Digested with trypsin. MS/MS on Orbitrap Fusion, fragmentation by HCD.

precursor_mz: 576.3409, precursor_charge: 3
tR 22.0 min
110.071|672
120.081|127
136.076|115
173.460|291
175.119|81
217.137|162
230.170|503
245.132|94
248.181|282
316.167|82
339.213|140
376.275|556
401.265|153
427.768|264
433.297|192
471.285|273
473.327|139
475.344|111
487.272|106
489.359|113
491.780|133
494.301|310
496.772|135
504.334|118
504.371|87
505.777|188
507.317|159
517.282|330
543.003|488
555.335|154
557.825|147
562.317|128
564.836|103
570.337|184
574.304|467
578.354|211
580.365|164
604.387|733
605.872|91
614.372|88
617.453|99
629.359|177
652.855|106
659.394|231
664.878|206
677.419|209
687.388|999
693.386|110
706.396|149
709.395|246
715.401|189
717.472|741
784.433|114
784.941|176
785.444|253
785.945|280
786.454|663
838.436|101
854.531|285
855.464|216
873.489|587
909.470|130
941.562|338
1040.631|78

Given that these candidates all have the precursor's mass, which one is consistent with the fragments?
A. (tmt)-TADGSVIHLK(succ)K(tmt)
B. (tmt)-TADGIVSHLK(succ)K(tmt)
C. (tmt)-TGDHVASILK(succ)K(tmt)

The answer is B, (tmt)-TADGIVSHLK(succ)K(tmt).

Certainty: fairly confident, 90%
Interpreted peaks:
| m/z | ion |
|---|---|
| 110.071 | imm H |
| 230.170 | tag ion |
| 376.275 | y1 |
| 427.768 | y4²⁺ |
| 471.285 | y5²⁺ |
| 496.772 | b8-H2O²⁺ |
| 505.777 | b8²⁺ |
| 517.282 | b3 |
| 562.317 | b9²⁺ |
| 570.337 | prec-H2O³⁺ |
| 574.304 | b4 |
| 604.387 | y2 |
| 605.872 | y8²⁺ |
| 659.394 | a5 |
| 687.388 | b5 |
| 717.472 | y3 |
| 786.454 | b6 |
| 854.531 | y4 |
| 873.489 | b7 |
| 941.562 | y5 |
| 1040.631 | y6 |